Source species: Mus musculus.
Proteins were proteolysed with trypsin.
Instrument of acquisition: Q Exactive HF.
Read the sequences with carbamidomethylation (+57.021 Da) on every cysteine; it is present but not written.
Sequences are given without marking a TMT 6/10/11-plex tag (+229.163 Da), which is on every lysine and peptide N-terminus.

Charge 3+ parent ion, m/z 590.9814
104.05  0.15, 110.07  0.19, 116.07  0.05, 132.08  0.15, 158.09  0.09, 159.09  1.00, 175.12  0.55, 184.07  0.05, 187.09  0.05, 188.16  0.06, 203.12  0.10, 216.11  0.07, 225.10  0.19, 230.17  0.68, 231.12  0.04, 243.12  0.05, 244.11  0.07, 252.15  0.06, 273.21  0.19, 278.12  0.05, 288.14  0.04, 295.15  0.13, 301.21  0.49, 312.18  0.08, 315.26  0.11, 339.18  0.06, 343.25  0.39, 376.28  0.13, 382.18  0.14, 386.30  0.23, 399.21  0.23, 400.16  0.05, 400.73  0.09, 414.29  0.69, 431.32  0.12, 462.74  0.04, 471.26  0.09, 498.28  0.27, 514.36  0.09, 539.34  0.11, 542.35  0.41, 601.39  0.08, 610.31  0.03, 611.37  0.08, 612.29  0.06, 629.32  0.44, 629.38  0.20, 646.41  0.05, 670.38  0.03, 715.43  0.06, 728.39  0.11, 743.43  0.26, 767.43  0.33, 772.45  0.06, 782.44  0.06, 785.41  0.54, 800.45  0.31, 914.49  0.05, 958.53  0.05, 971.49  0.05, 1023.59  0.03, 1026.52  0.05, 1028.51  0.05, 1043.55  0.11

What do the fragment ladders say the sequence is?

The neutral mass calculated from the precursor m/z 590.9814 and charge 3+ is 1769.922 Da.

Series: y; read from: C-terminus; start: water plus a proton (19.018):
y1 175.12: +156.10 = R
y2 312.18: +137.06 = H
y3 399.21: +87.03 = S
y4 498.28: +99.07 = V
y5 629.32: +131.04 = M
y6 728.39: +99.07 = V
y7 785.41: +57.02 = G
y8 971.49: +186.08 = W
y9 1028.51: +57.02 = G
From the final y ion to the whole peptide (MH+): 742.42 = a gap (residues unknown)

b ladder, starting at 1.007 for a proton, read from the N-terminus:
b1 343.25: +342.24 = L/I with the terminal +229.16
b2 414.29: +71.04 = A
b3 542.35: +128.06 = Q
b4 629.38: +87.03 = S
b5 743.43: +114.05 = N
b6 800.45: +57.02 = G
b8 1043.55: +243.10 = a gap that may be D + Q, or E + N, or G + W (this step gives no order)

The peptide assignment is LAQSNGWGVMVSHR, for which the calculated mass is 1769.920 Da. The masses do not tell L from I, so that choice is not read from the ladders.

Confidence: 0.99
Peak annotations: 104.05 is imm(M) | 110.07 is imm(H) | 158.09 is y1-NH3 | 159.09 is imm(W) | 175.12 is y1 | 203.12 is int VM-CO | 216.11 is int GW-CO | 225.10 is int SH | 230.17 is whole tag | 231.12 is int VM | 244.11 is int GW | 288.14 is int GVM | 295.15 is y2-NH3 | 312.18 is y2 | 315.26 is a1 | 343.25 is b1 | 382.18 is y3-NH3 | 386.30 is a2 | 399.21 is y3 | 414.29 is b2 | 498.28 is y4 | 514.36 is a3 | 542.35 is b3 | 601.39 is a4 | 611.37 is b4-H2O | 612.29 is y5-NH3 | 629.32 is y5 | 629.38 is b4 | 715.43 is a5 | 728.39 is y6 | 743.43 is b5 | 772.45 is a6 | 782.44 is b6-H2O | 785.41 is y7 | 800.45 is b6 | 971.49 is y8 | 1026.52 is b8-NH3 | 1028.51 is y9 | 1043.55 is b8